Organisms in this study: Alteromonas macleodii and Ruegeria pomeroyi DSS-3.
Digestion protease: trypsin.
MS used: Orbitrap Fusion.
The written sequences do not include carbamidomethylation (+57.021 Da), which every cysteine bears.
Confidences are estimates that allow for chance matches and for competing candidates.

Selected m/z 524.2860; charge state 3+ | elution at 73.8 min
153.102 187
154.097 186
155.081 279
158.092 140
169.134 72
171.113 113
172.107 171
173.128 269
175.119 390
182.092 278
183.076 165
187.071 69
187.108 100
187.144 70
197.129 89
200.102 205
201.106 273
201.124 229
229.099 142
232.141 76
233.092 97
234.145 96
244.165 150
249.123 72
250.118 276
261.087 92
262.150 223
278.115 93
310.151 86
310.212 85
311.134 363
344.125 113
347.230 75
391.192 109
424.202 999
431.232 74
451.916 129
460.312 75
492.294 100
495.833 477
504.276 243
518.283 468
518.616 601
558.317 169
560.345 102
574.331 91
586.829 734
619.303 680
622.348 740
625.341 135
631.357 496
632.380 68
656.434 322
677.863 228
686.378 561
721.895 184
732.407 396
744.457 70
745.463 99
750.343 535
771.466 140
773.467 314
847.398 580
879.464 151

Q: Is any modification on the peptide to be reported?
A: No, nothing to report.

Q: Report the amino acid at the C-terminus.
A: R, arginine.

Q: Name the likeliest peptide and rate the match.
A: QAQAGGERPALFLGR
Match probability: 99%

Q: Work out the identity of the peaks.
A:
mz,ion
175.12,y1
232.14,y2
492.29,y4
773.47,y7
558.32,y10²⁺
586.83,y11²⁺
622.35,y12²⁺
686.38,y13²⁺
721.90,y14²⁺
200.10,b2
158.09,y1-NH3
677.86,y13-NH3²⁺
182.09,b2-H2O
183.08,b2-NH3
310.15,b3-H2O
311.13,b3-NH3
172.11,a2
518.28,precursor-H2O³⁺
518.62,precursor-H2O³⁺ isotope
Likely also present: LSPMDLESR, 2+, precursor 524.26. Ions: b2 201.12, y2 262.15, y3 391.19, y4 504.28, y5 619.30, y6 750.34, y7 847.40